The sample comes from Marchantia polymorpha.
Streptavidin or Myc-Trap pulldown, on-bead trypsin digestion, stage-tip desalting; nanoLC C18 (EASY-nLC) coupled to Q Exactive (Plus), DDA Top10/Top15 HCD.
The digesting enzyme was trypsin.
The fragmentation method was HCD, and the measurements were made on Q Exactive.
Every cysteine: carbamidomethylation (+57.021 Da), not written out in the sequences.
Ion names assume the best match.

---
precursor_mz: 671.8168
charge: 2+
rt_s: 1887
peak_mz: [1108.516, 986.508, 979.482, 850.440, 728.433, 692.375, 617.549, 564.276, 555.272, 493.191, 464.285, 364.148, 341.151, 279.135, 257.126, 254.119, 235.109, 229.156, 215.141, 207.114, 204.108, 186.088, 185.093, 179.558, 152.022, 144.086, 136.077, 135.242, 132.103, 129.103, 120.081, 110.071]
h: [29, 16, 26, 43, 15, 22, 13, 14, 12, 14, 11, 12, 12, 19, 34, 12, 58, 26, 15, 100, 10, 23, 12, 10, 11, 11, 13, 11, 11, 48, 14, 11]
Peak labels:
- imm(F), 120.08
- imm(Y), 136.08
- a(2), 207.11
- b(2), 235.11
- y(2), 279.14
- b(3), 364.15
- b(4), 493.19
- y(4), 564.28
- y(5), 692.38
- y(7), 850.44
- y(8), 979.48
- y(9), 1108.52
Proposed peptides:
#1 SFEEGTKERPY - 99%
Monoisotopic mass: 1341.6201 Da | Mass error: -0.8 ppm | Matched intensity: 53% | Bonds covered: 6 of 10 | Protein: 60S ribosomal protein L27 (AXG93_2278s1100, A0A176WHH2) | Position in protein: 28-38 | Taxon: Marchantia polymorpha | Observed mass: 1341.619 Da | Cleavage: one end was not made by the enzyme | Order taken from the database: S1-F2, G5-T6, E8-R9, P10-Y11